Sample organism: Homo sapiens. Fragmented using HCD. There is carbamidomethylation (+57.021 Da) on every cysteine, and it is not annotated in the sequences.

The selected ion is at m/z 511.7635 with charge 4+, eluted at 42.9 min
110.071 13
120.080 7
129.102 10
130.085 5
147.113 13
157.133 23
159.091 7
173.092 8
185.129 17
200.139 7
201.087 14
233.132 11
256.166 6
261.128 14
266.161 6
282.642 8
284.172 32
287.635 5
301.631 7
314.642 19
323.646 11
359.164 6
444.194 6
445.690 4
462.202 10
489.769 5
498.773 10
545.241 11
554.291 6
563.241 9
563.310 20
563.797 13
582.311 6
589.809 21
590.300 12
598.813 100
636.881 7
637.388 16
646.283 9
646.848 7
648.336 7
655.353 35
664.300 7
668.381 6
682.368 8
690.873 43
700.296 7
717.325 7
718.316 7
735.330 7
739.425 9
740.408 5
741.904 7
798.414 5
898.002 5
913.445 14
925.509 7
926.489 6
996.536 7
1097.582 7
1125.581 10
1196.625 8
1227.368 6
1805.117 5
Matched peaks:
147.11 y1 +K
284.17 y2 +H
668.38 y5 +RLD
739.43 y6 +A
925.51 y7 +W
996.54 y8 +A
498.77 y8++
1125.58 y9 +E
1196.63 y10 +A
598.81 y10++
655.35 y11++ +I
690.87 y12++ +A
261.13 b2 +M[+15.9949]L
462.20 b4 +SN
563.24 b5 +T
664.30 b6 +T
735.33 b7 +A
129.10 y1-H2O
130.09 y1-NH3
266.16 y2-H2O
489.77 y8-H2O++
554.29 y9-H2O++
589.81 y10-H2O++
590.30 y10-NH3++
646.85 y11-NH3++
682.37 y12-NH3++
444.19 b4-H2O
545.24 b5-H2O
646.28 b6-H2O
717.33 b7-H2O
718.32 b7-NH3
233.13 a2
157.13 internal-AI-CO
173.09 internal-TA
185.13 internal-AI
201.09 internal-AE
256.17 internal-AIA
110.07 immonium H
159.09 immonium W
Match: M[+15.9949]LSNTTAIAEAWARLDHK
Conf.: very strong
Mods: oxidation on M1
Formula: C88H142N26O28S
Monoisotopic mass: 2043.0208 Da
Intensity explained: 73%
Bond coverage: 13 of 17
Stretches of unproven order: M1-L2, S3-N4, R14-D16